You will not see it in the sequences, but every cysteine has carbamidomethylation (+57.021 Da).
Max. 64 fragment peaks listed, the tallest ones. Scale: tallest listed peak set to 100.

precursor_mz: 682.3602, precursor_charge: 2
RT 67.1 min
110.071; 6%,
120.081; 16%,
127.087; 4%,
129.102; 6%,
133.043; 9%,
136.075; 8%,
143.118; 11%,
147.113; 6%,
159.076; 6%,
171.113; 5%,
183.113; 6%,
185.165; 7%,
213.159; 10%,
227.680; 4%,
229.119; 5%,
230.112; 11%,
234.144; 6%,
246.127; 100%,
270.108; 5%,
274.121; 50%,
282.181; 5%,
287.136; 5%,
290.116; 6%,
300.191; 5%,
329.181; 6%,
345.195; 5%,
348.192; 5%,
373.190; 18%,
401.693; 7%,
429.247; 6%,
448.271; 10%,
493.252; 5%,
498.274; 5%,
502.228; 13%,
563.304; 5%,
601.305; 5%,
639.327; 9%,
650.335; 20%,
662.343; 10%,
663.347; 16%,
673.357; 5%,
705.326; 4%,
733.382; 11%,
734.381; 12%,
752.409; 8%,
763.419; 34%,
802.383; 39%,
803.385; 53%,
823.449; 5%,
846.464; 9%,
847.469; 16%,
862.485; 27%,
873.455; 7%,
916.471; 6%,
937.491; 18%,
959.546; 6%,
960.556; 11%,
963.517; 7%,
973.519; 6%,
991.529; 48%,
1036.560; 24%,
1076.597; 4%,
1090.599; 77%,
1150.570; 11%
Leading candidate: CIVEVISDTLSK
Match confidence: 99%
Chemical formula: C58H102N14O21S; Precursor error: -0.5 ppm; Species: Homo sapiens; Neutral mass: 1362.706 Da; Order not shown by the fragments: C1-I2, T9-L10
Annotated peaks: 147.113 y1; 234.144 y2; 448.271 y4; 563.304 y5; 650.335 y6; 763.419 y7; 862.485 y8; 991.529 y9; 1090.599 y10; 274.121 b2; 373.190 b3; 502.228 b4; 601.305 b5; 129.102 y1-H2O; 973.519 y9-H2O; 133.043 a1; 246.127 a2; 345.195 a3; 673.357 precursor-H2O++; 185.165 internal-IV-CO; 213.159 internal-IV; 229.119 internal-VE; 282.181 internal-VIS-H2O; 300.191 internal-VIS

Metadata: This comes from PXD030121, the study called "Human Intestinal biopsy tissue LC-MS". The sample was taken from Homo sapiens. Biopsy ground in liquid nitrogen, TCA/acetone precipitation, urea solubilisation, reduction/alkylation, trypsin digestion; EASY-nLC 1200 nanoflow LC, Orbitrap Exploris 480, label-free. Sample conditions: material: colon biopsy tissue; clinical group: severe ulcerative colitis; treatment: none (no infliximab history). The protease used was trypsin. The instrument in this experiment was Orbitrap Exploris 480; ions were fragmented by HCD.